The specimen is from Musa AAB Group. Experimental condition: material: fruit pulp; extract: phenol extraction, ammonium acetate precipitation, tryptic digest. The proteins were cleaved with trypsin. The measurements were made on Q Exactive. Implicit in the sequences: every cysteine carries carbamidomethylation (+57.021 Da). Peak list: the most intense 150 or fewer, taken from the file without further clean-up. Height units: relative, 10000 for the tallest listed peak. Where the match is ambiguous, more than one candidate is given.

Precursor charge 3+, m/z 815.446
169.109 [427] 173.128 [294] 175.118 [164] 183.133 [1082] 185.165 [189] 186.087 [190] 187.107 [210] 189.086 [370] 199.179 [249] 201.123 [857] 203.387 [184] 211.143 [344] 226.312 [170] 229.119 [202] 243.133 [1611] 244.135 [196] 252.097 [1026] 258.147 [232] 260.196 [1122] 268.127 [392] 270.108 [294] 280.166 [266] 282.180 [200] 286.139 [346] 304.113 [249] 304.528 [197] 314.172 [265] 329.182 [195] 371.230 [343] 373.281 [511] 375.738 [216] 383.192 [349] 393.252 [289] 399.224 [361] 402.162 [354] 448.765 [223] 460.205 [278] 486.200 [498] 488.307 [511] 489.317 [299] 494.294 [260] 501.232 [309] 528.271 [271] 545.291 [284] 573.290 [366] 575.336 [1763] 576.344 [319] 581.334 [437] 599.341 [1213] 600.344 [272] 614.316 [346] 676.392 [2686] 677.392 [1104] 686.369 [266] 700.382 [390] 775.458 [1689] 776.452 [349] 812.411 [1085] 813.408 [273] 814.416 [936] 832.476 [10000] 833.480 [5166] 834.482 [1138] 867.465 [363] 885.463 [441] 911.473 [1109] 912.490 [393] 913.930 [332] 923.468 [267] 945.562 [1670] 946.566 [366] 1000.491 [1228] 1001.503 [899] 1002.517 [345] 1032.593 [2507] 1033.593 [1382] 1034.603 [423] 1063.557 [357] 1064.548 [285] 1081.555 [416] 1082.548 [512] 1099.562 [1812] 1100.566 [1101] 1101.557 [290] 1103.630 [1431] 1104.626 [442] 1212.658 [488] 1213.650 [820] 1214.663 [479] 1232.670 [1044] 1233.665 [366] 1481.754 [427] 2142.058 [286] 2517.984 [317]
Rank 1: TSPLSLTNADVLEASLGVTSDLLK - confident, 99%
PTMs: none
Formula: C106H182N26O39
Bonds covered: 19 of 23
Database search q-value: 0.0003
Peak identities: 260.196 y2, 373.281 y3, 488.307 y4, 575.336 y5, 676.392 y6, 775.458 y7, 832.476 y8, 945.562 y9, 1032.593 y10, 1103.630 y11, 1232.670 y12, 189.086 b2, 286.139 b3, 399.224 b4, 599.341 b6, 700.382 b7, 885.463 b9, 1000.491 b10, 1099.562 b11, 1212.658 b12, 268.127 b3-H2O, 581.334 b6-H2O, 867.465 b9-H2O, 1081.555 b11-H2O, 1082.548 b11-NH3, 1481.754 b15-H2O, 258.147 a3, 371.230 a4, 173.128 internal LS-CO, 186.087 internal NA, 201.123 internal LS, 211.143 internal PL, 229.119 internal DL, 243.133 internal LE, 304.113 internal TSD, 314.172 internal LEA, 329.182 internal LTN, 402.162 internal TNAD, 244.135 internal LE M+1, 576.344 y5 M+1, 600.344 b6 M+1, 677.392 y6 M+1, 833.480 y8 M+1, 834.482 y8 M+2, 946.566 y9 M+1, 1033.593 y10 M+1, 1034.603 y10 M+2, 1100.566 b11 M+1, 1104.626 y11 M+1, 1233.665 y12 M+1